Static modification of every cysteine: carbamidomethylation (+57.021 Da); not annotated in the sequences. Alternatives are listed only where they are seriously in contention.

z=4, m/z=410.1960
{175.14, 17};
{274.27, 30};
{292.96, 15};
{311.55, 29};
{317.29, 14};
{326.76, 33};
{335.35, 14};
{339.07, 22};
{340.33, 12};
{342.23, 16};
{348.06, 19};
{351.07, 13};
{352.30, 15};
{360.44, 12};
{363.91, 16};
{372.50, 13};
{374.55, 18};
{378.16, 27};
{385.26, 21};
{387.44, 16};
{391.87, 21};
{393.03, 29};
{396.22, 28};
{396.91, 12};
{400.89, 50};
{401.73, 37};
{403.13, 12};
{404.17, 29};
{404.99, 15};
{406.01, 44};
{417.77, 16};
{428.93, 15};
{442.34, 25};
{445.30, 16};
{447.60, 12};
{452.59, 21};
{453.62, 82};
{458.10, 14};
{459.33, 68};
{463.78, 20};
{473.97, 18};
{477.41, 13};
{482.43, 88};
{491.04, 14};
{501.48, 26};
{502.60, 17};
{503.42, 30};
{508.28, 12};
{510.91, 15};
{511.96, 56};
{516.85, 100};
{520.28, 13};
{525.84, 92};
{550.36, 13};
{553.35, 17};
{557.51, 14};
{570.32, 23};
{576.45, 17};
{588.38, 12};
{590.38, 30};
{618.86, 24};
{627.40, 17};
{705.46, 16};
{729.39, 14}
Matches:
1) RTFDRDDGSEGQVR: firm
Monoisotopic mass: 1636.7554 Da
Matched intensity: 37%
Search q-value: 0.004
Order not fixed by the main ion series: R1-D4, R5-D7
Fragment assignments: 175.14 [y1+], 274.27 [y2+], 459.33 [y4+], 588.38 [y5+], 520.28 [b4+], 453.62 [b7++], 482.43 [b8++], 525.84 [b9++], 590.38 [b10++], 618.86 [b11++], 516.85 [b9-H2O++], 406.01 [precursor-H2O++++]

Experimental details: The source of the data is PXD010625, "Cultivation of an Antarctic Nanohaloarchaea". Protein digestion was performed with trypsin. What were the spectra measured on? Orbitrap Fusion Lumos. Fragment masses are of low resolution, good to about 0.5 m/z.